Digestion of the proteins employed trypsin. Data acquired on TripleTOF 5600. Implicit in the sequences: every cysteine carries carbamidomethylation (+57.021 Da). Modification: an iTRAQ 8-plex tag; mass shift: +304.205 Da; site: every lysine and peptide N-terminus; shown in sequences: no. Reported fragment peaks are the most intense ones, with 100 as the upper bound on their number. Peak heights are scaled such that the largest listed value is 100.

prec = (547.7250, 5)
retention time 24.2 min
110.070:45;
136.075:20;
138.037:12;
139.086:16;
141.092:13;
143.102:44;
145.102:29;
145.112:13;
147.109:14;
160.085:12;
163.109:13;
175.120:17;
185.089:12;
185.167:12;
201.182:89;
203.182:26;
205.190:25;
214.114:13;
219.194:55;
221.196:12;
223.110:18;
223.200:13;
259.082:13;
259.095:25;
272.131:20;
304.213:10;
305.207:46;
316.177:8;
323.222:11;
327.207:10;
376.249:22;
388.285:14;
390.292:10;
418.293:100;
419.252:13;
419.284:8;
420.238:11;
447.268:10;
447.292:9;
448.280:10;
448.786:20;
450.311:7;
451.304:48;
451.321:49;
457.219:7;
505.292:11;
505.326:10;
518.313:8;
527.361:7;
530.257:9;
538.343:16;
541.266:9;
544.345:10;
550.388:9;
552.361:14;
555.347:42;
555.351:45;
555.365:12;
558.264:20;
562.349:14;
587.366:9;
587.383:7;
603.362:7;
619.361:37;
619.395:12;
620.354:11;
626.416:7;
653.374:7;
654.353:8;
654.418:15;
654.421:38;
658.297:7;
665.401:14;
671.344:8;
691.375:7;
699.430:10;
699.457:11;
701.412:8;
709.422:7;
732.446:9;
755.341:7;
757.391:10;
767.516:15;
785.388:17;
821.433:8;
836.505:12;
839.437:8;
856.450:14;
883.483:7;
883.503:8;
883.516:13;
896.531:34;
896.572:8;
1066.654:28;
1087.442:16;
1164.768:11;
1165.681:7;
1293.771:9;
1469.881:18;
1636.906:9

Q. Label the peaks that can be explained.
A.
| m/z | ion |
|---|---|
| 451.32 | y1 |
| 552.36 | y2 |
| 699.43 | y3 |
| 883.52 | y5 |
| 1469.88 | y8 |
| 418.29 | b1 |
| 555.35 | b2 |
| 654.42 | b3 |
| 767.52 | b4 |
| 896.53 | b5 |
| 448.79 | b5²⁺ |
| 505.33 | b6²⁺ |
| 1066.65 | b7 |
| 701.41 | b11-H2O²⁺ |
| 390.29 | a1 |
| 527.36 | a2 |
| 626.42 | a3 |
| 587.38 | PGK internal |
| 110.07 | imm(H) |
| 305.21 | whole tag |

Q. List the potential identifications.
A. LHVIELGAQPGKPSFTK
ID confidence: near certain, 99%

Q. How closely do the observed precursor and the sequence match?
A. From the calculated m/z, 547.7335, an error of -15.5 ppm follows.

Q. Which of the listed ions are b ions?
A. b1, b2, b3, b4, b5, b6 and b7.